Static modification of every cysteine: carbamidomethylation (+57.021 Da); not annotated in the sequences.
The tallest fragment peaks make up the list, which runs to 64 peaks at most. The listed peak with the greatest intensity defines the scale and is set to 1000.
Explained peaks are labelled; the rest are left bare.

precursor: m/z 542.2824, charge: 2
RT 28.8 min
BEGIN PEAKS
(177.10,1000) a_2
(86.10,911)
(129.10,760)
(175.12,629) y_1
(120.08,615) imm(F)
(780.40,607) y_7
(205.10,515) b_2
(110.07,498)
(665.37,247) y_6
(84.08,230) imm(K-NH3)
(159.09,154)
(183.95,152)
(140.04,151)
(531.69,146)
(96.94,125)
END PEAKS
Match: GFVDSGFAKR
Estimated probability: 90%
Molecular formula: C49H74N14O14
Calculated monoisotopic mass: 1082.5509 Da
Mass error: -0.6 ppm
Matched intensity: 57%
Cleavages seen: 4 of 9
Order not fixed by the main ion series: G1-F2, S5-K9

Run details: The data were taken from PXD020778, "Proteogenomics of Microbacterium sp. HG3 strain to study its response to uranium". The sample analysed here came from Microbacterium sp. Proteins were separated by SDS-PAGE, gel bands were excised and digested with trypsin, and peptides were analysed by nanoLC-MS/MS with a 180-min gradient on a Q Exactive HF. Sample details: strain: HG3. Peptides were produced with trypsin as the protease. These spectra were measured on Q Exactive HF.